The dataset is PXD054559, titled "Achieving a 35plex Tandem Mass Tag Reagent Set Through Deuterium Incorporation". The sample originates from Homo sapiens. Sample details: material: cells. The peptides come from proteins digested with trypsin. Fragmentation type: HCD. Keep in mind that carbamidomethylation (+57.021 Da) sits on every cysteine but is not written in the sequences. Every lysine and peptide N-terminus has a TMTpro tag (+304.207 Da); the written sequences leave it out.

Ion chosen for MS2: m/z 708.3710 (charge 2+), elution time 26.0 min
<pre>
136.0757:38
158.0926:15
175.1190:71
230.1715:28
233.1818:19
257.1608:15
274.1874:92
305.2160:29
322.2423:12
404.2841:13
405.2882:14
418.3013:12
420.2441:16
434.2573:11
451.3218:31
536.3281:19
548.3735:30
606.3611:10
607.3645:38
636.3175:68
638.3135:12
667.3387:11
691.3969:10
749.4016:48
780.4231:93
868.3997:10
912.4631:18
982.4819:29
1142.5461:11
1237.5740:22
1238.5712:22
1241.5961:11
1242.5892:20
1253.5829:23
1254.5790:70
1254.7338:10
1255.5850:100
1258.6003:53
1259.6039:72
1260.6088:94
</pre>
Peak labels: 175.1190 is y1, 274.1874 is y2, 667.3387 is y5, 780.4231 is y6, 982.4819 is y8, 434.2573 is b1, 636.3175 is b3, 749.4016 is b4, 912.4631 is b5, 1142.5461 is b7, 158.0926 is y1-NH3, 257.1608 is y2-NH3, 136.0757 is imm(Y), 305.2160 is cleaved tag
Ranked matches:
- ESDIYTEVR [0.99]
Modifications: only the fixed ones | Formula: C55[13C]7H99N13[15N]2O22 | Calculated mass: 1414.7265 Da | Intensity explained: 42% | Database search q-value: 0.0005 | From protein: Cytoskeleton-associated protein 4 (CKAP4, Q07065) | Residues: 318-326 | Species: Homo sapiens | Cleavage: one end was not made by the enzyme | Order not fixed by the main ion series: S2-D3, T6-E7